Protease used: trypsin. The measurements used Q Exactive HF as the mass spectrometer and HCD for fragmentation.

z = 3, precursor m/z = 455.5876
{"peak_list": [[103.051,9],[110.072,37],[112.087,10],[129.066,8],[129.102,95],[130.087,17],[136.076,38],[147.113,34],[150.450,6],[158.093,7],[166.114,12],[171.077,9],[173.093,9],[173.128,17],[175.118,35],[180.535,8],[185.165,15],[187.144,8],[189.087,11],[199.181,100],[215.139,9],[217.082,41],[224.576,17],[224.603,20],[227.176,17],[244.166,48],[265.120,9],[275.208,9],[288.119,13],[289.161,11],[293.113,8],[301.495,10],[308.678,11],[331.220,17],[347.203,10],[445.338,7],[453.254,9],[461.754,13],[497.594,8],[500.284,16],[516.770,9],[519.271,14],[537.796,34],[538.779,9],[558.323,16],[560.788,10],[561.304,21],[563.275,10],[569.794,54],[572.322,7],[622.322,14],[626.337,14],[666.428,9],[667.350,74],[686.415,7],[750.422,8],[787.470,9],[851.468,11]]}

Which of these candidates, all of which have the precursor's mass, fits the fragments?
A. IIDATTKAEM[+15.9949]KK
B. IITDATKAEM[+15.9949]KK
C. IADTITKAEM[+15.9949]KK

B, namely IITDATKAEM[+15.9949]KK.

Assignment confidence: confident
What each peak is:
m/z 147.113: y1
m/z 275.208: y2
m/z 622.322: y5
m/z 750.422: y6
m/z 851.468: y7
m/z 461.754: y8^2+
m/z 519.271: y9^2+
m/z 569.794: y10^2+
m/z 626.337: y11^2+
m/z 227.176: b2
m/z 129.102: y1-H2O
m/z 130.087: y1-NH3
m/z 558.323: y5-CH4SO
m/z 787.470: y7-CH4SO
m/z 537.796: y10-CH4SO^2+
m/z 560.788: y10-H2O^2+
m/z 199.181: a2
m/z 288.119: internal-TDA